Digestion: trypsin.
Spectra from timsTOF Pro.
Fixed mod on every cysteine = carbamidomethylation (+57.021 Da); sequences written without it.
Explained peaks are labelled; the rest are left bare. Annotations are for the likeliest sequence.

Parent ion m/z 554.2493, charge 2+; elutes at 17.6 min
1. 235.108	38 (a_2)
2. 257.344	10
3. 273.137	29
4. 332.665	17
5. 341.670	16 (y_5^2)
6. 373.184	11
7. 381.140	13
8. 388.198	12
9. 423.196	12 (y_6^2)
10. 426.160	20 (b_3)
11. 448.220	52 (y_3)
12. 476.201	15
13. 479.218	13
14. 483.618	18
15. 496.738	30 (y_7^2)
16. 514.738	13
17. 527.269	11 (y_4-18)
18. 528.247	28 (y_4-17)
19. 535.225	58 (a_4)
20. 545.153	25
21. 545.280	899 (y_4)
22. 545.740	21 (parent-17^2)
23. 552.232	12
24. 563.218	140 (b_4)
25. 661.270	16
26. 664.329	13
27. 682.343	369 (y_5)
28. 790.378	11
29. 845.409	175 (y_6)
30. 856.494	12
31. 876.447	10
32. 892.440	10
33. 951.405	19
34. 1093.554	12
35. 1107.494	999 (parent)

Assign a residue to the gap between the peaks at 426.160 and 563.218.
The peaks are 137.058 apart, matching histidine (H) with residue mass 137.059.

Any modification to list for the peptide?
No, nothing to report.

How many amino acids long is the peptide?
Residue count: 8.

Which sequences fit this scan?
DFYHPICR - very high